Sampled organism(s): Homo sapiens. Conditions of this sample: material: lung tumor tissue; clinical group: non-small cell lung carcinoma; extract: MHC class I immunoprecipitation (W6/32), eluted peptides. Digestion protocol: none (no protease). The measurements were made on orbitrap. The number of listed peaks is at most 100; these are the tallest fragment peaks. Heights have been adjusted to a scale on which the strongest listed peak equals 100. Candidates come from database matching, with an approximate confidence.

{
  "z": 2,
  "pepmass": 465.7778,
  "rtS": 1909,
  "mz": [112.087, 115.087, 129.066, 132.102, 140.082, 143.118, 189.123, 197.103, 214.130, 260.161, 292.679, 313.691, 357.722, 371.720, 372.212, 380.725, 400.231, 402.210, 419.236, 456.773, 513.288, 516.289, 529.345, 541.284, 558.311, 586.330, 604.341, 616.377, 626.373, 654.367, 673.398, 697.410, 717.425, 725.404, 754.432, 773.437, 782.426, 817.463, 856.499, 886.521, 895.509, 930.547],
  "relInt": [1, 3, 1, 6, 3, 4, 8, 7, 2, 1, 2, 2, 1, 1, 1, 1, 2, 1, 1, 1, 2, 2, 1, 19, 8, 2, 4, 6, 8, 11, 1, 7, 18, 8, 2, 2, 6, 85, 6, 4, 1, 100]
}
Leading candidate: GRTSRIAGL - very strong
PTMs: none | Formula: C38H71N15O12 | Precursor error: +0.4 ppm | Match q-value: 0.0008 | Observed mass: 929.541 Da | Order taken from the database: G1-R2
Assigned peaks: 112.09 Imm-R-17; 132.10 y1; 189.12 y2; 197.10 b2-17; 214.13 b2; 260.16 y3; 371.72 b7(2+); 400.23 b8(2+); 402.21 b4; 456.77 parent-18(2+); 529.35 y5; 541.28 b5-17; 558.31 b5; 616.38 y6; 654.37 b6-17; 717.43 y7; 725.40 b7-17; 782.43 b8-17; 856.50 y8-17; 930.55 parent